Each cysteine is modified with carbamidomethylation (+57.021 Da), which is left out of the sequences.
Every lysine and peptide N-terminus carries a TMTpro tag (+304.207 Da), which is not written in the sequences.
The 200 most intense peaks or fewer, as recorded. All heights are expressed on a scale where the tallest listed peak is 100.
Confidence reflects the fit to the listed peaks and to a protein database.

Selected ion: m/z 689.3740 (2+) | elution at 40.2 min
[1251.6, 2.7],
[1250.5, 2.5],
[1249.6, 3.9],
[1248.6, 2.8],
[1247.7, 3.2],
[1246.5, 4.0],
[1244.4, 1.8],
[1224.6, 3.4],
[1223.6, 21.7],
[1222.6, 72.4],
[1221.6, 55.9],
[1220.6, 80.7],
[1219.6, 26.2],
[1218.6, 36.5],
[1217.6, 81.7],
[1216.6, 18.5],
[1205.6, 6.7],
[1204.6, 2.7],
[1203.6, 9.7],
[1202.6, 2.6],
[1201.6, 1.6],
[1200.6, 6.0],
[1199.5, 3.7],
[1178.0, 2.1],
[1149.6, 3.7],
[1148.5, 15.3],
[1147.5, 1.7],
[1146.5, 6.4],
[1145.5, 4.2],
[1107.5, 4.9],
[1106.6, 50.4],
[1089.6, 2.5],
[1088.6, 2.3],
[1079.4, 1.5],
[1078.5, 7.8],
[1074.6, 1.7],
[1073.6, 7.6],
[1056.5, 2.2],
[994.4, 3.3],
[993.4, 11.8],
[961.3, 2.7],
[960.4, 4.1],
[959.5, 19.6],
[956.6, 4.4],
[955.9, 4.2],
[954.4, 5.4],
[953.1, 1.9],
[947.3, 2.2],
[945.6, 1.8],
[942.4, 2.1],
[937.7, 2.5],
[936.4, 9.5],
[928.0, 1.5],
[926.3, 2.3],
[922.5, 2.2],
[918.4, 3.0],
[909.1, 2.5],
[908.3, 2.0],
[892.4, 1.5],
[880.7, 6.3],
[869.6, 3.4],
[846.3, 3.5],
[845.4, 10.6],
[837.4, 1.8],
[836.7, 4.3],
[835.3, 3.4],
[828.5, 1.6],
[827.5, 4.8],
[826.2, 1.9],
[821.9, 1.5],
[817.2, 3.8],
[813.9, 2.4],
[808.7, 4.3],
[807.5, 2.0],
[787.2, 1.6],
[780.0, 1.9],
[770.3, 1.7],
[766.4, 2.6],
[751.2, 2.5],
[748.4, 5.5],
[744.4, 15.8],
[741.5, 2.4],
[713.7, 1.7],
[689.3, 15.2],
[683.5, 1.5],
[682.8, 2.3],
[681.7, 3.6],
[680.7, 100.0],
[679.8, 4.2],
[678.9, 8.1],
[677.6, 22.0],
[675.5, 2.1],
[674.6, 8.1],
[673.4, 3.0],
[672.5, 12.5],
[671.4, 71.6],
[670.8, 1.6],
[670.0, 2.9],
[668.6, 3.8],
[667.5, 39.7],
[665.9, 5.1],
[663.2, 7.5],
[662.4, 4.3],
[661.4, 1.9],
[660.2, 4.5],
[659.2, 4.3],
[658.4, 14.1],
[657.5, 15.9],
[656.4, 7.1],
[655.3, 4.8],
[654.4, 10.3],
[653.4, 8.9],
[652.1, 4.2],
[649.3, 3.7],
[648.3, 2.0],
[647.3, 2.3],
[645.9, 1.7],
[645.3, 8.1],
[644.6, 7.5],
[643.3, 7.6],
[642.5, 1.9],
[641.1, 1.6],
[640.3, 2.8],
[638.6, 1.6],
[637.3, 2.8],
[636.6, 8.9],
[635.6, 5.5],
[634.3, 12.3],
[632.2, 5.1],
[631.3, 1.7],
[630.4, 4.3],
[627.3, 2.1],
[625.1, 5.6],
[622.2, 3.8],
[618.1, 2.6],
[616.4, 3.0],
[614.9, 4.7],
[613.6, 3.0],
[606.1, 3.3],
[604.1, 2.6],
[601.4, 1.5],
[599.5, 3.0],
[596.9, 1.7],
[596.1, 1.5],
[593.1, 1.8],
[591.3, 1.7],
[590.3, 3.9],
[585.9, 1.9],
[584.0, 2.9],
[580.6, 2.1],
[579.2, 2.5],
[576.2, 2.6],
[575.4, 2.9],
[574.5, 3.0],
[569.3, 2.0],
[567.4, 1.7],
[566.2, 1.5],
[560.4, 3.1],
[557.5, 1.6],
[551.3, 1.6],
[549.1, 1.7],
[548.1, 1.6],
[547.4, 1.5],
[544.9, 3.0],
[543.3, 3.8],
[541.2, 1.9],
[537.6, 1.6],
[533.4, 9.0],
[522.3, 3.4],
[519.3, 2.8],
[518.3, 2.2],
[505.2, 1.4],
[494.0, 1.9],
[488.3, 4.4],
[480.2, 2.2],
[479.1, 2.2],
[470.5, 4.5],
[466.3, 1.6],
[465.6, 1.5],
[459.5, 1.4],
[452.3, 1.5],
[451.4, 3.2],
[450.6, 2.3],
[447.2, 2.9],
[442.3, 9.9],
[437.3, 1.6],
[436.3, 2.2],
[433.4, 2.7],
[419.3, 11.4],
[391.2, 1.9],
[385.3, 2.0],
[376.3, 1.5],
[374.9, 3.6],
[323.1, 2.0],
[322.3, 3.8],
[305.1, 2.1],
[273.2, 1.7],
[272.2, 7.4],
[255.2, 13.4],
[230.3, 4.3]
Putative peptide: NNTGGSTGLPR (0.99)
PTMs: only the fixed ones
Mass error: +0.1 ppm
Backbone bonds with an ion: 9 of 10
Order not shown by the fragments: none
Peak annotations: [(255.2, "y2-NH3+"), (385.3, "y3+"), (419.3, "b1+"), (442.3, "y4+"), (533.4, "b2+"), (543.3, "y5+"), (616.4, "b3-H2O+"), (634.3, "b3+"), (680.7, "precursor-H2O++"), (744.4, "y8+"), (748.4, "b5+"), (835.3, "b6+"), (845.4, "y9+"), (846.3, "y9+ M+1"), (918.4, "b7-H2O+"), (936.4, "b7+"), (959.5, "y10+"), (960.4, "y10+ M+1"), (993.4, "b8+"), (994.4, "b8+ M+1"), (1088.6, "b9-H2O+"), (1106.6, "b9+"), (1107.5, "b9+ M+1"), (1203.6, "b10+"), (1204.6, "b10+ M+1")]

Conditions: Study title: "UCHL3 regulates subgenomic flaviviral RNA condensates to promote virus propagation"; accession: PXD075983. Origin (species): Homo sapiens. The study asks which host proteins associate with Zika virus subgenomic flaviviral RNA (sfRNA) during infection. HEK293 cells expressing a BoxB-tagged sfRNA or a control RNA motif together with the BASU biotin ligase were infected with Zika virus or mock-infected, and biotinylated proteins were captured on streptavidin and quantified by isobaric-labelled LC-MS/MS. Conditions of this sample: strain: HEK293; material: streptavidin pulldown of cell lysate; extract: biotinylated proteins (BASU proximity labelling, streptavidin enrichment); mixed conditions: ZIKV sfRNA-BoxB or control RNA motif, Zika virus or mock infection. The digestion used trypsin. Instrument: Q Exactive HF (fragmentation by CID). Expect fragment mass errors of up to 0.5 m/z.